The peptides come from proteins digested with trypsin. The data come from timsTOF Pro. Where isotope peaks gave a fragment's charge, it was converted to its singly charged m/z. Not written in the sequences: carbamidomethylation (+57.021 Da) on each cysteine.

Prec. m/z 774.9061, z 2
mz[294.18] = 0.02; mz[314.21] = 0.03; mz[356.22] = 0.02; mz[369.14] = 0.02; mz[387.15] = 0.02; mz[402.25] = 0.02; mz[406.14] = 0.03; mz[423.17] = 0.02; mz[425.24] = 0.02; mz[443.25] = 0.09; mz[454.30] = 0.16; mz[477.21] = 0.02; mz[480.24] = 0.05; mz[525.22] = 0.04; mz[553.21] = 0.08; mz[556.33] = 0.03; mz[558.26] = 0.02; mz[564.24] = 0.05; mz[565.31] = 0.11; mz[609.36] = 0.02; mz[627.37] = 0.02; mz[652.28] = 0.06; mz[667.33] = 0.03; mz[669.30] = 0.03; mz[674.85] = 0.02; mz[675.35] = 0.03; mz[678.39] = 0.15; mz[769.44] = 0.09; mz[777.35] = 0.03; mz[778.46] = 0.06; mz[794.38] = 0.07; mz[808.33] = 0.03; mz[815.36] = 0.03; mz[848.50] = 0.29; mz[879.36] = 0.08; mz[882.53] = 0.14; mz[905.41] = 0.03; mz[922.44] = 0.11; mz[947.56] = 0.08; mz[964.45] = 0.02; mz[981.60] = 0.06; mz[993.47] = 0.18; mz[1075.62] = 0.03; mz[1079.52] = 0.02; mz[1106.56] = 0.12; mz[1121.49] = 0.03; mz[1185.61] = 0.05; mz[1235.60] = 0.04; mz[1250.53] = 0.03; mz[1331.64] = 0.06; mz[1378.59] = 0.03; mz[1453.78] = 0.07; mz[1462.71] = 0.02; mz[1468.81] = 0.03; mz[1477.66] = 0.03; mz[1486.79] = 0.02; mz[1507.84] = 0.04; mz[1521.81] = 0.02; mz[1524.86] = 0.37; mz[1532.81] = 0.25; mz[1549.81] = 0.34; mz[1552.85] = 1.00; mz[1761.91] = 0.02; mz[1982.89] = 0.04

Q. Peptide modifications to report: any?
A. No modification to report.

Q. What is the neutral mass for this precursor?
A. Take the m/z, subtract 1.00728, multiply what remains by 2, and you get 1547.798 Da.

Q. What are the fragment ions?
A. 294.18 is y2; 314.21 is b3; 425.24 is b4-H2O; 443.25 is b4; 480.24 is y4; 556.33 is b5; 609.36 is b6-H2O; 627.37 is b6; 674.85 is y11^2+; 675.35 is y11^2+ M+1; 777.35 is y6-NH3; 794.38 is y6; 905.41 is y7-NH3; 922.44 is y7; 993.47 is y8; 1106.56 is y9; 1235.60 is y10

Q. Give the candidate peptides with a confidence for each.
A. SILELAQQWGEFK
Estimated probability: 0.99